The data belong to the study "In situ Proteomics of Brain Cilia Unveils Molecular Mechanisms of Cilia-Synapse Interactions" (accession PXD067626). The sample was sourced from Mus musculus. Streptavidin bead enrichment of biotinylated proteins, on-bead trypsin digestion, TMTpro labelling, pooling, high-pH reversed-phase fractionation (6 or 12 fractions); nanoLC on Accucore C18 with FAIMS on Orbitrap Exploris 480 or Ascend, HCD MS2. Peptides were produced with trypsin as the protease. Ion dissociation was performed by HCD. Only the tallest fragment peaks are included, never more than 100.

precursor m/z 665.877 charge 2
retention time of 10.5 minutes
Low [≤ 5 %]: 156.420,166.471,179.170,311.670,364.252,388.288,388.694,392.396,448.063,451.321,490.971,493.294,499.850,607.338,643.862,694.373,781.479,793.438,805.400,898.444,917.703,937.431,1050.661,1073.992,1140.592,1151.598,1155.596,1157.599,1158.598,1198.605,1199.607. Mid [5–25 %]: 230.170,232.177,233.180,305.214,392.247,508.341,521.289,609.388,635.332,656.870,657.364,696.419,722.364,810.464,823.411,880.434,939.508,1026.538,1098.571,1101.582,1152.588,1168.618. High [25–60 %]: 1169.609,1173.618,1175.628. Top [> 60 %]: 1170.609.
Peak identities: 305.214 -> tag ion | 364.252 -> a1 | 392.247 -> b1 | 451.321 -> y1 | 493.294 -> a2 | 508.341 -> y2 | 521.289 -> b2 | 607.338 -> a3 | 609.388 -> y3 | 635.332 -> b3 | 656.870 -> p-H2O 2+ | 657.364 -> p-NH3 2+ | 694.373 -> a4 | 696.419 -> y4 | 722.364 -> b4 | 793.438 -> y5-NH3 | 805.400 -> b5-H2O | 810.464 -> y5 | 823.411 -> b5 | 880.434 -> b6 | 939.508 -> y6
Candidate sequences: {"(tmtpro)-SENSTGK(tmtpro)": "near certain, 99%"}
Monoisotopic mass: 1329.7385 Da
Matched intensity: 29%
Backbone bonds with an ion: 6 of 6
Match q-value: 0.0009
From protein: Atypical kinase COQ8A, mitochondrial (Coq8a, Q60936)
Protein's organism: Mus musculus
Order not shown by the fragments: none